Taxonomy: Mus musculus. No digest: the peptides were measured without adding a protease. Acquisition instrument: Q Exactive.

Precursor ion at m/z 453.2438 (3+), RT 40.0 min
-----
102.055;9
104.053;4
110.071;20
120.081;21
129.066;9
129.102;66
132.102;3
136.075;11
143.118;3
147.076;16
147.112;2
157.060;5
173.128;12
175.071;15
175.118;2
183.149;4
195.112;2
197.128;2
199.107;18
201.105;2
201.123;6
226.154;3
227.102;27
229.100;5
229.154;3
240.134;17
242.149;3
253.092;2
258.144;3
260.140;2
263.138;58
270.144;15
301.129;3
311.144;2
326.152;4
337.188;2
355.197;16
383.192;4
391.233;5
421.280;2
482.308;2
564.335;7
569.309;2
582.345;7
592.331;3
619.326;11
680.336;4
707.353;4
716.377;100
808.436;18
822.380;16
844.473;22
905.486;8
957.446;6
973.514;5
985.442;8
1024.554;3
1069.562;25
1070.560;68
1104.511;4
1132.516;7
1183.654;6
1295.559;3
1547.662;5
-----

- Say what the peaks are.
    263.138 y2 +PF
  391.233 y3 +K
  619.326 y5 +PM
  716.377 y6 +P
  844.473 y7 +K
  973.514 y8 +E
  1070.560 y9 +P
  1183.654 y10 +L
  592.331 y10^2+
  175.071 b2 +SS
  157.060 b2-18
  270.144 b3-18
  147.076 a2
  173.128 internal-SL-28
  195.112 internal-PP
  199.107 internal-PE-28
  201.105 internal-PM-28
  201.123 internal-SL
  226.154 internal-KP
  227.102 internal-PE
  229.100 internal-PM
  240.134 internal-EK-18
  258.144 internal-EK
  260.140 internal-MK
  326.152 internal-PPM
  337.188 internal-PEK-18
  355.197 internal-PEK
  102.055 immonium E
  104.053 immonium M
  120.081 immonium F

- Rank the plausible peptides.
  SSLPEKPPMKPF
P(correct): 99%

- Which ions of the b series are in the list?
  b2.